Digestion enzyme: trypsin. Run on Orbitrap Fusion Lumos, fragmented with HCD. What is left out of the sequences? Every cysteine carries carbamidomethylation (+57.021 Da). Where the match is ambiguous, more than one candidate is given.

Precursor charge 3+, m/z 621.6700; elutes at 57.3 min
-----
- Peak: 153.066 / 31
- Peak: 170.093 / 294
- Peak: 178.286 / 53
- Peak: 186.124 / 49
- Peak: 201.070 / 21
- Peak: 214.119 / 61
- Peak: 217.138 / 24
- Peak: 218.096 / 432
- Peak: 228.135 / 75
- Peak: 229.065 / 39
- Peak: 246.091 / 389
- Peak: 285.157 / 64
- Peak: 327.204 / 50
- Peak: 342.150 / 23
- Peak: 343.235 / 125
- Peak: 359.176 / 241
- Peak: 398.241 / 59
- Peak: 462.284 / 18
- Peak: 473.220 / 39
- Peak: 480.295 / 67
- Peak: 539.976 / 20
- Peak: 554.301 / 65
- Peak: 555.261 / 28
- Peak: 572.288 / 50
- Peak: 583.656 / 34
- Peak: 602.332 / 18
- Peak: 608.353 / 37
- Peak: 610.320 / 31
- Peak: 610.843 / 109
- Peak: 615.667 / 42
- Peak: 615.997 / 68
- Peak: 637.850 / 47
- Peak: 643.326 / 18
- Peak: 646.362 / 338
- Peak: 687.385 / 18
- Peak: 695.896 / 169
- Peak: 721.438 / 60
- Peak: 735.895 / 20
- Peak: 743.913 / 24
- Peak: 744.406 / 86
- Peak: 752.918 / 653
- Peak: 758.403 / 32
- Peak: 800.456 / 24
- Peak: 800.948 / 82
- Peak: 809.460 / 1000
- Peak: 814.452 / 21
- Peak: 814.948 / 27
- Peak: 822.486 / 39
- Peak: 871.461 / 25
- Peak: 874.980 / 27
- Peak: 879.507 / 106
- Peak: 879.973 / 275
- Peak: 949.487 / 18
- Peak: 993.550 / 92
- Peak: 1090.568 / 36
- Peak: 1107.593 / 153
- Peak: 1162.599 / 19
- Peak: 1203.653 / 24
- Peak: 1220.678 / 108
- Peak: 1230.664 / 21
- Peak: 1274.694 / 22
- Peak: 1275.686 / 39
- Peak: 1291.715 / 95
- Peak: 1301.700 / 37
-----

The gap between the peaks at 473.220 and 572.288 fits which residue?
The distance between the peaks is 99.068, which fits the residue mass of valine (V), 99.068.

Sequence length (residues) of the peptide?
The peptide is 17 residues long.

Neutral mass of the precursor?
1861.988 Da = 3 × (m/z − 1.00728).

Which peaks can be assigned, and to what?
809.460 y15 2+ | 752.918 y14 2+ | 218.096 a2 | 246.091 b2 | 646.362 y12 2+ | 359.176 b3 | 695.896 y13 2+ | 1107.593 y10 | 343.235 y3 | 610.843 y11 2+ | 1220.678 y11 | 879.507 y8 | 1291.715 y12 | 993.550 y9 | 744.406 y14-NH3 2+ | 800.948 y15-NH3 2+ | 228.135 int IN | 615.997 p-NH3 3+ | 480.295 y4 | 554.301 y10 2+ | 285.157 int NVA | 214.119 int NV | 721.438 y6 | 398.241 int INVA | 327.204 int INV | 572.288 b5 | 186.124 int NV-CO | 637.850 y12-NH3 2+ | 615.667 p-H2O 3+ | 822.486 y7 | 473.220 b4 | 229.065 b2-NH3 | 608.353 y5 | 1090.568 y10-NH3 | 583.656 y16 3+ | 555.261 b5-NH3 | 874.980 y16 2+ | 1203.653 y11-NH3 | 800.456 y15-H2O 2+ | 743.913 y14-H2O 2+ | 342.150 b3-NH3 | 1274.694 y12-NH3 | 539.976 y15 3+ | 602.332 y11-NH3 2+ | 687.385 y13-NH3 2+ | 462.284 y4-H2O | 643.326 b6

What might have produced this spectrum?
NMINVALNNGTLQHPVK (99%)